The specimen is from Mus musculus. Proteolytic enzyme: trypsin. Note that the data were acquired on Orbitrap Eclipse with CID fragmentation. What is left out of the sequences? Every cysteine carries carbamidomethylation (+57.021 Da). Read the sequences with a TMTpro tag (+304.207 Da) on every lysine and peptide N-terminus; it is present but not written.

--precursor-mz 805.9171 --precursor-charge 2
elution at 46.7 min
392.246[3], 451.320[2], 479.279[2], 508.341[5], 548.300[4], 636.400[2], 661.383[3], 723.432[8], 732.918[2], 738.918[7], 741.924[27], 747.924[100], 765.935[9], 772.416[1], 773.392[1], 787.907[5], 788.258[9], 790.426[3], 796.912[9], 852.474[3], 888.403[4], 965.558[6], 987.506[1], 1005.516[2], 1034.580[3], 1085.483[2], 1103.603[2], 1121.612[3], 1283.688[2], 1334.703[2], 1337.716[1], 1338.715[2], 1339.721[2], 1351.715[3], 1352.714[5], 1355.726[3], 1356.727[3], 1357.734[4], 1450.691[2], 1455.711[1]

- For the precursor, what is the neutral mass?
  Using (m/z − 1.00728) × 2, the mass is 1609.820 Da.

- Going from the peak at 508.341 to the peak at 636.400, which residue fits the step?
  The spacing of 128.059 matches glutamine (Q), whose residue mass is 128.059.

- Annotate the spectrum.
  451.320 (y1), 508.341 (y2), 636.400 (y3), 723.432 (y4), 852.474 (y5), 965.558 (y6), 392.246 (b1), 479.279 (b2), 888.403 (b5), 1034.580 (y7-H3PO4), 1121.612 (y8-H3PO4), 548.300 (b3-H3PO4), 661.383 (b4-H3PO4), 790.426 (b5-H3PO4), 1005.516 (b7-H3PO4), 1085.483 (b7-H2O), 796.912 (precursor-H2O++)

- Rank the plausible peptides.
  SSS[Phospho]LESQGK - firm, 98%

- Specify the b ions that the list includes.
  b1, b2 and b5.

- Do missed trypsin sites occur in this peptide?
  No missed sites.

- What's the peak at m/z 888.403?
  The m/z 888.403 peak is b5, meaning the first 5 residues (SSSLE), charge 1+.